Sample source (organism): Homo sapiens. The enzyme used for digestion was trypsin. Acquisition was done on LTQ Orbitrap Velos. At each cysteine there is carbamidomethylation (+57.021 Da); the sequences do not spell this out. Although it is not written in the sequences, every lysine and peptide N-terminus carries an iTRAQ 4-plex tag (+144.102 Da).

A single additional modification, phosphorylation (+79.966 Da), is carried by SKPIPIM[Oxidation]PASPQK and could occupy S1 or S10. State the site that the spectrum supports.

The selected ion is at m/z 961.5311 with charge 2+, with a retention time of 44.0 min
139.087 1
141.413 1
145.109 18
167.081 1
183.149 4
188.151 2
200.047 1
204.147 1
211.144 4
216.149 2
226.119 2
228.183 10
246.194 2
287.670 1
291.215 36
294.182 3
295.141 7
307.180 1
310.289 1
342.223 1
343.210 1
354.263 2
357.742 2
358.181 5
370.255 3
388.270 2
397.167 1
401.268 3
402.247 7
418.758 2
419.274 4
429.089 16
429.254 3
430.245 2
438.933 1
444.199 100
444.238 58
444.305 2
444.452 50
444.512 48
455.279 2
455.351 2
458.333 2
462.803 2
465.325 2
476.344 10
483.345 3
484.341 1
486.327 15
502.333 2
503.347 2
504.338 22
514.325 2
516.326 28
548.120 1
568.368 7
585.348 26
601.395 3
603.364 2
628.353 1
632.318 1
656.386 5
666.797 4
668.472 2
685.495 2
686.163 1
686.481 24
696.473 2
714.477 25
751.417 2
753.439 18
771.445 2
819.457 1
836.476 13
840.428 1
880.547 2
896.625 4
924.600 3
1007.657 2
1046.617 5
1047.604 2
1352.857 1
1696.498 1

The site is S10, and the peptide is written SKPIPIM[Oxidation]PAS[Phospho]PQK. S10 accounts for b2 at 504.338, b3 at 601.395 and b4 at 714.477, which S1 cannot do.

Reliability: 0.99
Explained peaks: 291.215 = y1, 516.326 = y3, 585.348 = y4-H3PO4, 714.477 = b4, 686.481 = a4, 504.338 = b2, 753.439 = y6-H3PO4, 145.109 = tag ion, 486.327 = b2-H2O, 476.344 = a2, 402.247 = y2-NH3, 358.181 = internal PIM[Oxidation], 656.386 = y5-H3PO4, 419.274 = y2, 601.395 = b3, 401.268 = y2-H2O, 483.345 = internal KPI, 1007.657 = b7-CH4SO, 696.473 = b4-H2O, 484.341 = internal KPI isotope, 204.147 = a1